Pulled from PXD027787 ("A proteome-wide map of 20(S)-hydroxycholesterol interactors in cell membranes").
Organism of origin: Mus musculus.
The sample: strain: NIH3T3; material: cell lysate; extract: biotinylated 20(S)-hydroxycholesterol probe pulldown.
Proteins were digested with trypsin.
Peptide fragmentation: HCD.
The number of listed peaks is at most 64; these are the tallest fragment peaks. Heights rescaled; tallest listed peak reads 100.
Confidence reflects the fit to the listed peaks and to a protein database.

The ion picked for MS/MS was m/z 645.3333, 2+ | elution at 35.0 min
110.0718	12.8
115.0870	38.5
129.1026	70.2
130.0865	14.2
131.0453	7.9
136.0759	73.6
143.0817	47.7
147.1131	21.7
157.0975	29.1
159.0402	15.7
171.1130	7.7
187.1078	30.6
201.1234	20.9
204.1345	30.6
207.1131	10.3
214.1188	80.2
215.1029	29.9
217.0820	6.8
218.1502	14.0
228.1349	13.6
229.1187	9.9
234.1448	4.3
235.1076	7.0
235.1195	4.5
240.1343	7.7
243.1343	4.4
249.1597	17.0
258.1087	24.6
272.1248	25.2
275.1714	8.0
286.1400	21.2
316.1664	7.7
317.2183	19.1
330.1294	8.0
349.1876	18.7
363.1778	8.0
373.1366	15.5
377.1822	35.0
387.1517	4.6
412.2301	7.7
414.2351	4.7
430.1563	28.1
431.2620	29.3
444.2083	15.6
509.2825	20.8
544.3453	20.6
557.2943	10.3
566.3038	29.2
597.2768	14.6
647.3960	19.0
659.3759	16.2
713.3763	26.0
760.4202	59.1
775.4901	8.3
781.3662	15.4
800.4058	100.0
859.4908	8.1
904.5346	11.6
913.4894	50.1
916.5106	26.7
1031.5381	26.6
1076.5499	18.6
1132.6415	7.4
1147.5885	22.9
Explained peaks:
147.1131 → y1
204.1345 → y2
275.1714 → y3
412.2301 → y4
509.2825 → y5
566.3038 → y6
713.3763 → y7
800.4058 → y8
913.4894 → y9
1076.5499 → y10
1147.5885 → y11
143.0817 → b1
214.1188 → b2
377.1822 → b3
129.1026 → y1-H2O
130.0865 → y1-NH3
187.1078 → y2-NH3
115.0870 → a1
349.1876 → a3
201.1234 → IS internal
207.1131 → AY-CO internal
235.1076 → AY internal
235.1195 → PH internal
363.1778 → GPHA internal
110.0718 → imm H
136.0759 → imm Y
Putative IDs: {"(carb)-VAYISFGPHAGK": 0.90}
Mods: carbamylation on the N-terminus; Precursor error: -3.4 ppm; Bond coverage: 11 of 11; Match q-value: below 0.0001; Precursor neutral mass: 1288.652 Da; Residues the ladder does not order: none